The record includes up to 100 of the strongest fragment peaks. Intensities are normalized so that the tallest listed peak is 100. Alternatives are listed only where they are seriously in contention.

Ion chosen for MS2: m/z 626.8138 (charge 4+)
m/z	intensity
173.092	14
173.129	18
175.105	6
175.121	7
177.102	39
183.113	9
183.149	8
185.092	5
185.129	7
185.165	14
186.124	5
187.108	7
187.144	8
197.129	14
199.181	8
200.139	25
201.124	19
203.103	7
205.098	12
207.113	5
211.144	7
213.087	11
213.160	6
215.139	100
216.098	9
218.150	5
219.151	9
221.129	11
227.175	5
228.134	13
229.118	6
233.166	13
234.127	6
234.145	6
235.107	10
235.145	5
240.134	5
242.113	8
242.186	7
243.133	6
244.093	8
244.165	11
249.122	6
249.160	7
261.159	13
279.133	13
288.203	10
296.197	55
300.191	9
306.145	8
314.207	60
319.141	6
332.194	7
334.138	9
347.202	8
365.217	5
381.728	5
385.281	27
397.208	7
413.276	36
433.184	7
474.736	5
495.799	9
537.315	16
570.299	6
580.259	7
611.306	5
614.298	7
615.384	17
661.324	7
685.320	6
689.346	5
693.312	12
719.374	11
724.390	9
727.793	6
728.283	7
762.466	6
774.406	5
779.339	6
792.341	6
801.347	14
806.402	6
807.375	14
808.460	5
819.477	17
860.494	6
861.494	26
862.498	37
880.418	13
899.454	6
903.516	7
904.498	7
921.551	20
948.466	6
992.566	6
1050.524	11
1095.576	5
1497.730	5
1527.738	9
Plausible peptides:
- (+57.02)-FNNFSLNLNTNHGHILVDYSK [40%]
- other [60%]
Precursor neutral mass: 2503.226 Da
Peak annotations:
177.102	a1
205.098	b1
234.145	y2
319.141	b2
397.208	y3
433.184	b3
611.306	y5
724.390	y6

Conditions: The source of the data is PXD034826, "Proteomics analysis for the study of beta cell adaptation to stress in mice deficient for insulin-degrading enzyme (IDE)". The specimen is from Mus musculus. Sample details: strain: NOD; material: pancreatic islets. Protein digestion was performed with trypsin. MS instrument: timsTOF. Note that fragments of known charge are reported as if singly charged.